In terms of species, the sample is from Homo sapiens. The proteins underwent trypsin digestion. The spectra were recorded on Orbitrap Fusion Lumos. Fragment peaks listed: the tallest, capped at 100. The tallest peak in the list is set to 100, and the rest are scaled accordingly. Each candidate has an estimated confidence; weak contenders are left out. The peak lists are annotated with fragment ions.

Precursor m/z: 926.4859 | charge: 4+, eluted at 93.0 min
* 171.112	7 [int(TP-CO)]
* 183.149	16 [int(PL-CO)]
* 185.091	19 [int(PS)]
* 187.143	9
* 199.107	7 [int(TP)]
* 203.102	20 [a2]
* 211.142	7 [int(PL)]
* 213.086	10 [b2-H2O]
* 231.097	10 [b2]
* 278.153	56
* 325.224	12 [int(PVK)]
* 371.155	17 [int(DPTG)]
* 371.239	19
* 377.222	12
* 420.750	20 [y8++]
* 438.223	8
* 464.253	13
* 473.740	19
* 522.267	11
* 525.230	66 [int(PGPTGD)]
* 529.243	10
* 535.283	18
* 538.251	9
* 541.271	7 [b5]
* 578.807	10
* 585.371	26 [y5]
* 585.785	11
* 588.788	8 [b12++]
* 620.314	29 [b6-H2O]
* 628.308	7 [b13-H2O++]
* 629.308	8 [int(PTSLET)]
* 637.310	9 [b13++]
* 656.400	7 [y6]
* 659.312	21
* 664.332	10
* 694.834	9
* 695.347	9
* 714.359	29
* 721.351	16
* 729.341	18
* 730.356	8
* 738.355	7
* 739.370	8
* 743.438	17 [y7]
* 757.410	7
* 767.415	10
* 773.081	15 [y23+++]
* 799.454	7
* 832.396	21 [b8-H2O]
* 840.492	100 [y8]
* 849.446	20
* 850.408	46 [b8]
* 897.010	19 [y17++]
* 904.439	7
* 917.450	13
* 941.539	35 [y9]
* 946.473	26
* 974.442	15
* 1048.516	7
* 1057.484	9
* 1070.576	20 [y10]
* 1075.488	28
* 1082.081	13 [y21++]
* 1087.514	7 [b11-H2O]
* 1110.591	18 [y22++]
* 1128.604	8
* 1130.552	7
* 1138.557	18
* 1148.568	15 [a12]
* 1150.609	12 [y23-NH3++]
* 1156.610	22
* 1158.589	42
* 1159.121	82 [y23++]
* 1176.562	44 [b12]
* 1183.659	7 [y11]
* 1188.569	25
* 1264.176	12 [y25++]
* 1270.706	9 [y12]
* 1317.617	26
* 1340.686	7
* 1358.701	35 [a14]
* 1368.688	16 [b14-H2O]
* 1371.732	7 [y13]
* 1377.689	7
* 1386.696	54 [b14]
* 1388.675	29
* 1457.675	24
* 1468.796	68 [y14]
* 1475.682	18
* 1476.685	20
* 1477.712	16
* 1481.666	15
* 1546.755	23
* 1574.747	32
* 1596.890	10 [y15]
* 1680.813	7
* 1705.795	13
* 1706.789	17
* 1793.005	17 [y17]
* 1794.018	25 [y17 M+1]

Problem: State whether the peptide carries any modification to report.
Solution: No, none.

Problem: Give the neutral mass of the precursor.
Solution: 3701.914 Da, which is the difference m/z − 1.00728 multiplied by 4.

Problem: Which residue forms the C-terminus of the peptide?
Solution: The residue is arginine (R).

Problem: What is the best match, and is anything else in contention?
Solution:
- ETPGRPPDPTGAPLPGPTGDPVKPTSLETPSAPLLSR: confident
Probable second peptide in the scan: TIRPMDMETIEASVMK, 2+, precursor 926.45. Ions: 278.153 is y2; 371.239 is b3; 377.222 is y3; 464.253 is y4; 664.332 is y6; 714.359 is b6; 974.442 is b8; 1075.488 is b9; 1188.569 is b10; 1317.617 is b11; 1475.682 is b13; 1481.666 is y13; 1574.747 is b14; 1705.795 is b15